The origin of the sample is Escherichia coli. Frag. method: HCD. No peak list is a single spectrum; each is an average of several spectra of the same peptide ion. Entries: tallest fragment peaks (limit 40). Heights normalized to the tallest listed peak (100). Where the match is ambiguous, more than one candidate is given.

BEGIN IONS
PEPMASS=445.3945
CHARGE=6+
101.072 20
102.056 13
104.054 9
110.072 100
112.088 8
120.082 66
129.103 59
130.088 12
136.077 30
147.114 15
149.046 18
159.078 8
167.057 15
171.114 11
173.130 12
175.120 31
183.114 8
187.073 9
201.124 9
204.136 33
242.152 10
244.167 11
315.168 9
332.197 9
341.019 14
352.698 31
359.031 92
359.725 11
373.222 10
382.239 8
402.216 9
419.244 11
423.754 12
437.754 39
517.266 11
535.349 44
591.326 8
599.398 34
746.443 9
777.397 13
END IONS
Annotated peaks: 147.114 -> y1 +K, 244.167 -> y2 +P, 517.266 -> y5 +GES, 187.073 -> b2 +EG, 129.103 -> y1-H2O, 130.088 -> y1-NH3, 102.056 -> a1, 159.078 -> a2, 315.168 -> int(KGE), 101.072 -> imm Q, 104.054 -> imm M, 110.072 -> imm H, 120.082 -> imm F
Best match: EGHKGSMASVAFHLNTQLNKGESPK [weak, 60%]